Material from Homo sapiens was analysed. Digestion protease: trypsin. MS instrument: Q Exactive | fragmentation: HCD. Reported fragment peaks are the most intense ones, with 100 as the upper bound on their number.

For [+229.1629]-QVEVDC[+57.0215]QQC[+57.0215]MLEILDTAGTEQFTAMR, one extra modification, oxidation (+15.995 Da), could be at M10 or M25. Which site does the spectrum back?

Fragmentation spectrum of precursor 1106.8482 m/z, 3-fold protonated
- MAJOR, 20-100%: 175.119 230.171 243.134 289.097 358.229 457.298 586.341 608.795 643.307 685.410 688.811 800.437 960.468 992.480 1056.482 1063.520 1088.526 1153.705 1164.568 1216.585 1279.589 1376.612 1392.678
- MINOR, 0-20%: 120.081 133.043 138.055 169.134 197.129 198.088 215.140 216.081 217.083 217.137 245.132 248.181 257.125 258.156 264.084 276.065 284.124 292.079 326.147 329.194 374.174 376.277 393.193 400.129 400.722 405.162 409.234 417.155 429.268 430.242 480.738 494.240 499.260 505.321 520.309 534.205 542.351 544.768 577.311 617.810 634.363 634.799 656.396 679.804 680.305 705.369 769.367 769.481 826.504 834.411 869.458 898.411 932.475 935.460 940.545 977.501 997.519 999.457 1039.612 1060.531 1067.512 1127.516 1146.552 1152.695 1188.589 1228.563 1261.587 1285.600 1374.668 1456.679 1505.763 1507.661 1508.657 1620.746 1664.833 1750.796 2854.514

So it is M25: [+229.1629]-QVEVDC[+57.0215]QQC[+57.0215]MLEILDTAGTEQFTAM[+15.9949]R. On the basis of y4 at 494.240, y6 at 769.367 and y9 at 1056.482, the site that fits is M25, not M10.

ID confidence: very high
Identified fragments:
- 800.437: b5
- 685.410: b4
- 586.341: b3
- 992.480: y9-CH4SO
- 1088.526: b7
- 1216.585: b8
- 960.468: b6
- 1279.589: y12-CH4SO
- 1063.520: y10-CH4SO
- 1164.568: y11-CH4SO
- 457.298: b2
- 358.229: b1
- 1392.678: y13-CH4SO
- 230.171: cleaved tag
- 1056.482: y9
- 1376.612: b9
- 175.119: y1
- 705.369: y6-CH4SO
- 430.242: y4-CH4SO
- 133.043: Imm-C(cam)
- 405.162: internal C[+57.0215]ML
- 1505.763: y14-CH4SO
- 935.460: y8-CH4SO
- 329.194: y3-CH4SO
- 834.411: y7-CH4SO
- 577.311: y5-CH4SO
- 1060.531: a7
- 494.240: y4
- 769.367: y6
- 1508.657: b10 iso1
- 1188.589: a8
- 258.156: y2-CH4SO
- 374.174: internal MLE
- 898.411: y7
- 1507.661: b10
- 999.457: y8
- 1127.516: y10
- 534.205: internal C[+57.0215]MLE
- 417.155: internal C[+57.0215]QQ
- 1620.746: b11
- 120.081: Imm-F
- 393.193: y3
- 1456.679: y13
- 1228.563: y11
- 932.475: a6